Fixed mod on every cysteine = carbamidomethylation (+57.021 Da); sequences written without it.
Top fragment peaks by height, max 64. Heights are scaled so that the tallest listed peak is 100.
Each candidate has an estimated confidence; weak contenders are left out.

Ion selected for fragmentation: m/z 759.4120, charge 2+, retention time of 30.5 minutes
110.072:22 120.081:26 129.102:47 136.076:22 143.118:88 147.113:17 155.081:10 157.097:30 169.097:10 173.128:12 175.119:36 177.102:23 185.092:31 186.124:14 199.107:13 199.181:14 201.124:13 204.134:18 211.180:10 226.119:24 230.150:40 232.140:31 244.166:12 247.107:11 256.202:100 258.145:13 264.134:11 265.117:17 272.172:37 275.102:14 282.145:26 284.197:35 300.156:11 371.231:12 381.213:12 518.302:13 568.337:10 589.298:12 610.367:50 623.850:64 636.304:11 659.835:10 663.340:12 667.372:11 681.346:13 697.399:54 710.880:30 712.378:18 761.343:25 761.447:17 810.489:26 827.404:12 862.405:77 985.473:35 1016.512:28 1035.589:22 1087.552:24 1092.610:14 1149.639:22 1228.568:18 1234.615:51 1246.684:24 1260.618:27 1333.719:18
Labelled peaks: y_1 (175.119), y_2 (272.172), y_5 (610.367), y_6 (697.399), y_7 (810.489), y_9 (1035.589), y_9++ (518.302), y_10 (1092.610), y_11 (1149.639), y_12 (1246.684), y_12++ (623.850), y_13 (1333.719), y_13++ (667.372), b_2 (185.092), a_2 (157.097), PSP-H2O internal (264.134), PSP internal (282.145)
ID: SPSPGGPQLSPQLPR, probability 99%
Modified residues: none; Monoisotopic mass: 1516.7998 Da; Precursor mass error: +6.4 ppm; Share of listed intensity explained: 30%; Bond coverage: 10 of 14; Neutral mass: 1516.809 Da; Order not shown by the fragments: S1-P2, P7-Q8, P11-L13

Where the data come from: The sample analysed here came from Homo sapiens. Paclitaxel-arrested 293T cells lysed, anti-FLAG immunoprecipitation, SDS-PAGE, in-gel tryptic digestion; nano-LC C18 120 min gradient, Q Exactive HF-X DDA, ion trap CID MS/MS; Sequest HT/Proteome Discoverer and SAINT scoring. The sample: strain: HEK293T; material: cells; treatment: paclitaxel (mitotic arrest); time: mitosis; medium: DMEM with 10% fetal bovine serum; extract: anti-FLAG immunoprecipitation, in-gel digest. Proteins were digested with trypsin. Tandem mass spectra were obtained by HCD.